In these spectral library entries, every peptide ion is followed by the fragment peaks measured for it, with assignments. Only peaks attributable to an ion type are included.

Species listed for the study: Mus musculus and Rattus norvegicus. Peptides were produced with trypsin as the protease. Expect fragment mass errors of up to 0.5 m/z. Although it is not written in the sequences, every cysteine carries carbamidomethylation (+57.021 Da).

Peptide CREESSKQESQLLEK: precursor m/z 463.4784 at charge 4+
Peak: 276.22 / 86 [y(2)]; Peak: 389.25 / 619 [y(3)]; Peak: 390.31 / 154 [y(3) M+1]; Peak: 502.36 / 999 [y(4)];
Peak: 552.02 / 93 [y(9) 2+]; Peak: 567.85 / 549 [b(9) 2+]; Peak: 575.33 / 131 [b(4)]; Peak: 602.40 / 587 [b(10)-H2O 2+];
Peak: 630.46 / 370 [y(5)]; Peak: 639.01 / 250 [y(11) 2+]; Peak: 675.45 / 617 [b(11) 2+]; Peak: 731.95 / 180 [b(12) 2+]
Confidence: confident

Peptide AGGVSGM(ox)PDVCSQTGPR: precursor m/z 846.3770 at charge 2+
Peak: 329.19 / 20 [y(3)]; Peak: 430.19 / 25 [y(4)]; Peak: 540.27 / 20 [y(5)-H2O]; Peak: 548.25 / 33 [a(7)];
Peak: 558.39 / 136 [y(5)]; Peak: 576.23 / 71 [b(7)]; Peak: 632.26 / 25 [y(11) 2+]; Peak: 645.40 / 89 [y(6)];
Peak: 704.35 / 31 [y(13) 2+]; Peak: 782.41 / 23 [y(15) 2+]; Peak: 805.36 / 301 [y(7)]; Peak: 806.48 / 47 [y(7) M+1];
Peak: 904.46 / 90 [y(8)]; Peak: 1019.56 / 21 [y(9)]; Peak: 1116.53 / 999 [y(10)]; Peak: 1117.62 / 19 [y(10) M+1];
Peak: 1263.57 / 38 [y(11)]; Peak: 1320.65 / 84 [y(12)]; Peak: 1407.70 / 78 [y(13)]
Confidence: confident

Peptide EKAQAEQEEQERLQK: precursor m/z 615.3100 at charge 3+
Peak: 240.03 / 111 [b(2)-H2O]; Peak: 465.98 / 81 [y(7) 2+]; Peak: 572.45 / 166 [y(14) 3+]; Peak: 659.10 / 199 [y(10) 2+];
Peak: 673.42 / 41 [y(5)]; Peak: 694.57 / 588 [y(11) 2+]; Peak: 758.63 / 265 [y(12) 2+]; Peak: 776.52 / 137 [b(13)-H2O 2+];
Peak: 794.15 / 999 [y(13) 2+]; Peak: 801.56 / 35 [y(6)]
Confidence: confident